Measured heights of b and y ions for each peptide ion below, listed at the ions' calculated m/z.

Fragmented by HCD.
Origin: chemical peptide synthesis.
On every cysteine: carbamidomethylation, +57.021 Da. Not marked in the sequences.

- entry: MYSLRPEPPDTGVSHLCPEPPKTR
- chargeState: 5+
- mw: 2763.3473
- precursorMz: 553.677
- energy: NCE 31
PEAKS
598.367   100 [y5]
299.687   72 [y5(2+)]
824.462   49 [y7]
501.314   47 [y4]
895.946   35 [y16(2+)]
739.383   28 [y13(2+)]
661.338   27 [y11(2+)]
629.984   25 [y17(3+)]
789.906   23 [y14(2+)]
847.420   20 [y15(2+)]
984.493   18 [y8]
295.111   17 [b2]
597.633   14 [y16(3+)]
617.822   13 [y10(2+)]
877.424   12 [b7]
175.119   12 [y1]
710.872   11 [y12(2+)]
824.088   10 [y22(3+)]
536.268   10 [b9(2+)]
412.735   9 [y7(2+)]
492.750   9 [y8(2+)]
526.940   9 [y14(3+)]
1097.577   8 [y9]
493.258   8 [y13(3+)]
748.381   7 [b6]
651.328   7 [b5]
878.443   7 [y23(3+)]
795.078   6 [y21(3+)]
474.250   6 [y12(3+)]
412.217   5 [y10(3+)]
944.473   5 [y17(2+)]
757.383   5 [y20(3+)]
441.228   5 [y11(3+)]
1019.480   4 [b18(2+)]
755.354   4 [b20(3+)]
830.403   4 [b22(3+)]
404.262   4 [y3]
276.167   3 [y2]
487.742   3 [b8(2+)]
326.168   3 [b5(2+)]
974.476   3 [b8]
382.143   2 [b3]
439.215   2 [b7(2+)]
END

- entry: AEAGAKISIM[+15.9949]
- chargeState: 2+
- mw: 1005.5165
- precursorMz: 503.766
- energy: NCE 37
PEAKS
201.087   100 [b2]
166.053   85 [y1]
806.444   25 [y8]
735.407   20 [y7]
279.137   15 [y2]
607.348   14 [y5]
479.253   10 [y4]
366.169   7 [y3]
728.394   6 [b8]
678.385   6 [y6]
272.124   6 [b3]
400.183   4 [b5]
329.146   4 [b4]
841.478   1 [b9]
468.247   1 [y9(2+)]
END

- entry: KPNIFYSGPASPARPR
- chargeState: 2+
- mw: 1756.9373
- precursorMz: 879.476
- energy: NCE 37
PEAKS
815.428   100 [y15(2+)]
175.119   59 [y1]
226.155   48 [b2]
272.172   43 [y2]
995.538   42 [y10]
908.506   39 [y9]
1158.601   29 [y11]
596.363   27 [y5]
453.282   24 [b4]
END

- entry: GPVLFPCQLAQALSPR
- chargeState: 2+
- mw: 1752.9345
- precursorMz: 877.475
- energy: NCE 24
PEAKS
1240.647   100 [y11]
514.302   46 [b5]
620.827   25 [y11(2+)]
694.361   20 [y12(2+)]
1387.715   17 [y12]
367.234   17 [b4]
359.204   15 [y3]
254.150   14 [b3]
272.172   8 [y2]
750.903   7 [y13(2+)]
742.421   6 [y7]
543.325   5 [y5]
1395.745   4 [b13]
855.505   3 [y8]
671.383   3 [y6]
1143.594   3 [y10]
155.081   3 [b2]
1211.624   2 [b11]
1500.799   2 [y13]
472.288   2 [y4]
983.563   2 [y9]
1012.528   2 [b9]
1482.777   2 [b14]
611.355   2 [b6]
1083.566   1 [b10]
899.444   1 [b8]
1282.661   1 [b12]
848.964   1 [y15(2+)]
771.386   1 [b7]
800.437   1 [y14(2+)]
END

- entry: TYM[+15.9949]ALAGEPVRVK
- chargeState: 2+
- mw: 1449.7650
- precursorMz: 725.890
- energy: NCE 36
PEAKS
855.505   100 [y8]
784.468   69 [y7]
598.404   51 [y5]
1039.626   43 [y10]
968.589   32 [y9]
412.154   25 [b3]
483.191   18 [b4]
265.118   15 [b2]
1186.661   7 [y11]
402.282   6 [y3]
147.113   4 [y1]
246.181   4 [y2]
596.275   3 [b5]
593.834   3 [y11(2+)]
END

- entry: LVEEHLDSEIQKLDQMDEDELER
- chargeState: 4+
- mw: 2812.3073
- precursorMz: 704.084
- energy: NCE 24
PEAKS
867.726   100 [y21(3+)]
889.452   54 [b15(2+)]
213.160   48 [b2]
905.385   48 [y7]
900.748   47 [y22(3+)]
661.315   46 [y5]
790.358   37 [y6]
546.288   26 [y4]
1052.490   26 [b9]
417.246   25 [y3]
1012.486   24 [b17(2+)]
825.423   18 [b14(2+)]
954.972   14 [b16(2+)]
824.711   14 [y20(3+)]
304.162   12 [y2]
824.878   11 [y13(2+)]
175.119   11 [y1]
675.326   11 [b17(3+)]
1036.425   11 [y8]
989.457   10 [y16(2+)]
781.697   10 [y19(3+)]
1165.573   9 [b10]
1046.971   9 [y17(2+)]
526.748   9 [b9(2+)]
760.849   9 [y12(2+)]
881.420   8 [y14(2+)]
1293.632   7 [b11]
583.290   7 [b10(2+)]
1077.007   7 [b18(2+)]
836.415   6 [b7]
608.304   6 [b5]
593.304   6 [b15(3+)]
1134.521   6 [b19(2+)]
1199.042   5 [b20(2+)]
418.711   5 [b7(2+)]
453.196   5 [y7(2+)]
331.161   5 [y5(2+)]
767.909   5 [b13(2+)]
1279.511   4 [y10]
923.447   4 [b8]
1103.513   4 [y18(2+)]
945.941   4 [y15(2+)]
587.949   4 [y14(3+)]
462.227   3 [b8(2+)]
END

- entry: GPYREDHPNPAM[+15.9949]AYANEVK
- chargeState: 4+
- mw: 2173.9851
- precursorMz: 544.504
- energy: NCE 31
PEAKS
533.739   100 [b9(2+)]
617.784   68 [b11(2+)]
560.304   60 [y5]
691.301   49 [b12(2+)]
726.820   30 [b13(2+)]
794.404   20 [y7]
723.367   18 [y6]
489.267   14 [y4]
855.374   12 [b7]
246.181   12 [y2]
582.265   9 [b10(2+)]
555.268   7 [y10(2+)]
147.113   6 [y1]
718.315   6 [b6]
461.203   5 [b12(3+)]
1066.470   5 [b9]
356.162   5 [b9(3+)]
412.191   5 [b11(3+)]
362.187   4 [y6(2+)]
388.512   2 [b10(3+)]
428.191   2 [b7(2+)]
941.440   2 [y8]
539.237   2 [b14(3+)]
END

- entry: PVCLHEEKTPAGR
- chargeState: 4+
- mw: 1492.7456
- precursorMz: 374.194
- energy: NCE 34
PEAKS
400.230   100 [y4]
303.178   62 [y3]
200.619   45 [y4(2+)]
232.140   20 [y2]
175.119   14 [y1]
357.159   12 [b3]
197.128   8 [b2]
501.278   8 [y5]
512.762   6 [y9(2+)]
649.320   4 [y11(2+)]
368.676   4 [b6(2+)]
470.243   4 [b4]
304.155   4 [b5(2+)]
607.302   4 [b5]
433.197   4 [b7(2+)]
887.458   3 [y8]
736.345   3 [b6]
497.245   3 [b8(2+)]
758.416   3 [y7]
629.373   2 [y6]
865.387   2 [b7]
365.515   2 [b9(3+)]
569.304   2 [y10(2+)]
547.769   1 [b9(2+)]
466.238   1 [y12(3+)]
397.866   1 [b10(3+)]
1024.517   1 [y9]
342.177   1 [y9(3+)]
421.545   1 [b11(3+)]
END

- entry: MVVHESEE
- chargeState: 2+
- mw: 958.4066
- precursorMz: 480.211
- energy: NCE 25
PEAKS
148.060   100 [y1]
729.305   86 [y6]
812.361   71 [b7]
828.373   47 [y7]
231.116   47 [b2]
683.318   31 [b6]
596.286   22 [b5]
630.237   17 [y5]
406.684   13 [b7(2+)]
467.243   12 [b4]
342.163   5 [b6(2+)]
277.103   5 [y2]
493.178   4 [y4]
364.135   2 [y3]
298.647   2 [b5(2+)]
330.185   2 [b3]
414.690   1 [y7(2+)]
END